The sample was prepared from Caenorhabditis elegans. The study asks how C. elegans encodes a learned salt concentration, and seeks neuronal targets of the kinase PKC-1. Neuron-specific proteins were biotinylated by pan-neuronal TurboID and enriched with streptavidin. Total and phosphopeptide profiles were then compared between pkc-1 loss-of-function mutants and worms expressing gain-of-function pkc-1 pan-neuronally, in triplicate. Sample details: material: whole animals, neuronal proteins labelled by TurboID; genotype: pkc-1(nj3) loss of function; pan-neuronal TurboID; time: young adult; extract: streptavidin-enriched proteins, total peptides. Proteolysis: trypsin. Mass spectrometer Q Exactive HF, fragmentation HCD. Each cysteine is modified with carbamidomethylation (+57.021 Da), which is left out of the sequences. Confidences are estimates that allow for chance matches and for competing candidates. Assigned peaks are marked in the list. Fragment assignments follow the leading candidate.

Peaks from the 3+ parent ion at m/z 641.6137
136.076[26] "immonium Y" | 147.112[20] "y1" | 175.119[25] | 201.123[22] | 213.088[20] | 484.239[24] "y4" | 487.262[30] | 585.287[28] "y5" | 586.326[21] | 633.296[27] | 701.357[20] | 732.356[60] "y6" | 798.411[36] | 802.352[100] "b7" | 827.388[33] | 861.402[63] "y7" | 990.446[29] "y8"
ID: RIEECGGMEEFTSSYK
ID confidence: 90%
Mods: only the fixed ones
Chemical formula: C80H123N21O30S2
Theoretical neutral mass: 1921.8186 Da
Mass error: +0.3 ppm
Matched intensity: 60%
Backbone bonds with an ion: 7 of 15
Protein match: 1,4-alpha-glucan branching enzyme (CELE_T04A8.7, Q22137)
Protein positions: 39-54
Precursor neutral mass: 1921.819 Da